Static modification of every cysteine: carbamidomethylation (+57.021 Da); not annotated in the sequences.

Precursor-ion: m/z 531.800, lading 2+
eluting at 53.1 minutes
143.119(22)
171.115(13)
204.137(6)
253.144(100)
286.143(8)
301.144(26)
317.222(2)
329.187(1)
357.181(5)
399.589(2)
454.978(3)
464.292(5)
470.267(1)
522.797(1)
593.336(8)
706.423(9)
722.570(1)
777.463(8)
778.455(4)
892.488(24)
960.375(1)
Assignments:
204.137  y(2)+
317.222  y(3)+
464.292  y(4)+
593.336  y(5)+
706.423  y(6)+
777.463  y(7)+
892.488  y(8)+
171.115  b(2)+
286.143  b(3)+
357.181  b(4)+
470.267  b(5)+
143.119  a(2)+
329.187  a(4)+
522.797  parent-H2O++
Interpretation: GLDALEFIGK
ID confidence: very high
Modifications: none
Chemical formula: C49H79N11O15
Cleavages seen: 7 of 9
Neutral mass: 1061.585 Da
Order not shown by the fragments: G1-L2, G9-K10

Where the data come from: In terms of species, the sample is from Homo sapiens. These are HCD spectra.